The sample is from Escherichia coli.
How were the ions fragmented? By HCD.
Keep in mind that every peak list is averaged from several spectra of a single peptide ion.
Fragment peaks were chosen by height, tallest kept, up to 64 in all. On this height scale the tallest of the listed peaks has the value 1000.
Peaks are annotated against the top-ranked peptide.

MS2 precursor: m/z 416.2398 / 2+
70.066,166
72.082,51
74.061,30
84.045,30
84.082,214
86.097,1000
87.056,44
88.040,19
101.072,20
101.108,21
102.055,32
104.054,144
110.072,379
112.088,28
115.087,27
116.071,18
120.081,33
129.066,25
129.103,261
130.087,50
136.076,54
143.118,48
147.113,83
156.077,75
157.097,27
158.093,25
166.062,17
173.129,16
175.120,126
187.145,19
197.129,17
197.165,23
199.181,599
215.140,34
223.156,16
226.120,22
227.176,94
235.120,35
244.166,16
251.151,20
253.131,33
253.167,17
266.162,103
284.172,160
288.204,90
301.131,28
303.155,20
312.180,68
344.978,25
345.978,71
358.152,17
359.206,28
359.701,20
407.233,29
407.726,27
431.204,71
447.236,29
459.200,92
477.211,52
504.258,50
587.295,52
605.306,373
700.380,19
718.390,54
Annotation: immonium T 74.061, immonium K-NH3 84.082, immonium L/I 86.097, immonium K 101.108, immonium H 110.072, y1-H2O+ 129.103, y1-NH3+ 130.087, immonium Y 136.076, y1+ 147.113, internal IT-CO 187.145, internal IT-H2O 197.129, a2+ 199.181, internal IT 215.140, b2+ 227.176, y2-H2O+ 266.162, y2+ 284.172, internal YH 301.131, y5++ 303.155, internal GYH 358.152, y6++ 359.701, precursor-H2O++ 407.233, precursor-NH3++ 407.726, y3+ 447.236, internal TGYH 459.200, y4+ 504.258, y5-H2O+ 587.295, y5+ 605.306, y6-H2O+ 700.380, y6+ 718.390
Possible peptides: {"LITGYHK": "very high"}
Formula: C39H62N10O10; Theoretical neutral mass: 830.4650 Da; Taxon: Escherichia coli